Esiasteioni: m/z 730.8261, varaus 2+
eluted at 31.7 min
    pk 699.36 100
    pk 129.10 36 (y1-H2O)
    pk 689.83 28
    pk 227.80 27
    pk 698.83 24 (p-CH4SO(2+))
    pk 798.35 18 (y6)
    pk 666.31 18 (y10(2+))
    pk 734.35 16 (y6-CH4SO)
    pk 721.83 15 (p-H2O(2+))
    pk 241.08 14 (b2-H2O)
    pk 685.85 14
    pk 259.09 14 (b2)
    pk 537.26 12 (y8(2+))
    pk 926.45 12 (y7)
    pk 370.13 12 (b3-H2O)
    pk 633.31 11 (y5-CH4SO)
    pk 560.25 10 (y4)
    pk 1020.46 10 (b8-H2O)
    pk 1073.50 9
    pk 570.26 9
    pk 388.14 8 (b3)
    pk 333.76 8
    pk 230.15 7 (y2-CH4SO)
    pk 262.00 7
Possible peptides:
- EEEFKTHHEM(ox)K, probability 99%
Calculated mass: 1459.6402 Da | Intensity explained: 54% | Protein: Bcl-2-associated transcription factor 1 (Bclaf1, Q8K019) | Taxon: Mus musculus | Stretches of unproven order: T6-H7, H8-K11

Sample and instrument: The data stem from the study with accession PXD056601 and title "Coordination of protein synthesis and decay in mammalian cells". Sample species: Mus musculus. Enzymatic digestion was performed using trypsin. Tandem mass spectra were obtained on Orbitrap Exploris 480 by means of HCD fragmentation.